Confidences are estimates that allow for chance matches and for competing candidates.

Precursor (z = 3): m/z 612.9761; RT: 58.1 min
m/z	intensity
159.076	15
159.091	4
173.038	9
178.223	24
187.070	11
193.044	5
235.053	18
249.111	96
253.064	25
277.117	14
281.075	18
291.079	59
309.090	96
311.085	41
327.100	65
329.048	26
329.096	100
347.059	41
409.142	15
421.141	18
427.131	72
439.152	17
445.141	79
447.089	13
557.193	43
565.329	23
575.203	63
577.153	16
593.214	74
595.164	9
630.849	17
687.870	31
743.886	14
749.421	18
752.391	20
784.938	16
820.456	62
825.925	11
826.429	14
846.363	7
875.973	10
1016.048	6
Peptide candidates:
1. DAFENMGAQLVKEVASK [90%]
Molecular formula: C79H129N21O27S
Precursor mass error: -1.2 ppm
Explained intensity: 11%
Cleavages seen: 5 of 16
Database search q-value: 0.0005
Order not fixed by the main ion series: D1-A2, G7-K17
Peaks accounted for: 565.329 y11^2+ | 630.849 y12^2+ +M | 687.870 y13^2+ +N | 752.391 y14^2+ +E | 825.925 y15^2+ +F | 187.070 b2 +DA | 159.076 a2 | 826.429 y15^2+ isotope

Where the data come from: The digestion used trypsin. Note that the data were acquired on Orbitrap Fusion Lumos with HCD fragmentation.